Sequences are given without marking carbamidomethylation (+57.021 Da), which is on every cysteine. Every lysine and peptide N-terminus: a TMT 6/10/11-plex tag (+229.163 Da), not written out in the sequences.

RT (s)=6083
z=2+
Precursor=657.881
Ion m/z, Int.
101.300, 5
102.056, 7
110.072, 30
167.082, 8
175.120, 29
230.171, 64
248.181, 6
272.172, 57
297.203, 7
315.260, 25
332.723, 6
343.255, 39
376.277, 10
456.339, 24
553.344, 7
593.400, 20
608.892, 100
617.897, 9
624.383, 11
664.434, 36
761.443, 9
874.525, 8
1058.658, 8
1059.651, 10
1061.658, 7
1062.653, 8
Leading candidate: LLHAVLS[Phospho]PR (confidence 99%)
Theoretical neutral mass: 1313.7424 Da
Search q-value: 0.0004
Organism: Mus musculus
Residues the ladder does not order: V5-S7
Peak identities:
m/z 608.892: prec-H3PO4++
m/z 230.171: whole tag
m/z 272.172: y2+
m/z 343.255: b1+
m/z 664.434: b4+
m/z 110.072: H immonium
m/z 175.120: y1+
m/z 315.260: a1+
m/z 456.339: b2+
m/z 593.400: b3+
m/z 624.383: y6-H3PO4+
m/z 761.443: y7-H3PO4+
m/z 874.525: y8-H3PO4+
m/z 553.344: y5-H3PO4+
m/z 332.723: b4++

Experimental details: The specimen is from Mus musculus. The sample: method: TMT labelled, phosphopeptide enrichment, LC-MS/MS. The protease used was trypsin. The fragmentation method was HCD.